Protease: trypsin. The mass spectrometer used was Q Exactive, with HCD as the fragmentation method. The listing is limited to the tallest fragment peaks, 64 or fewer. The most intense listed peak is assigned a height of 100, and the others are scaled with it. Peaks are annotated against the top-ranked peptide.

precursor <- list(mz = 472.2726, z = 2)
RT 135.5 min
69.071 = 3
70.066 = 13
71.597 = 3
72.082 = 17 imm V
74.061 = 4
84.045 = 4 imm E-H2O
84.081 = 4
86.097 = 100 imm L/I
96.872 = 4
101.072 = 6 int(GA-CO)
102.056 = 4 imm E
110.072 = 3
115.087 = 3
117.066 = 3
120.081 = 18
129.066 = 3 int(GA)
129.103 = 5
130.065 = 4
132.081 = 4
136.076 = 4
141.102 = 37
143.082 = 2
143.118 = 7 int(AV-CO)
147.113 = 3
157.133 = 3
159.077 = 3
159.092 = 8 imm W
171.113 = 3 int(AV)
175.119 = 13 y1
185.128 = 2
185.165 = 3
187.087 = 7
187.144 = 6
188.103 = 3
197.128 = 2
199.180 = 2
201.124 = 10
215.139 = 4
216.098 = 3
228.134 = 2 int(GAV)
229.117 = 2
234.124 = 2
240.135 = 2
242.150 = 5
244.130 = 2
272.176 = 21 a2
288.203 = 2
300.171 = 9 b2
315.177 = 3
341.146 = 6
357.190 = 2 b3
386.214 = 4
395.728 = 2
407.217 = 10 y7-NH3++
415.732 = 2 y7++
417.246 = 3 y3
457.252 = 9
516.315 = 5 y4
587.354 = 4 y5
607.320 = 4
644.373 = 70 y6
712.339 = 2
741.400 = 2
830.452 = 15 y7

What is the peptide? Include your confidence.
{"IWGAVLER": "firm"}

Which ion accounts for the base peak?
The signal at m/z 86.097 corresponds to imm L/I, namely the immonium ion of leucine or isoleucine.

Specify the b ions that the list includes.
b2 and b3.

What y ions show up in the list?
y1, y3, y4, y5, y6 and y7.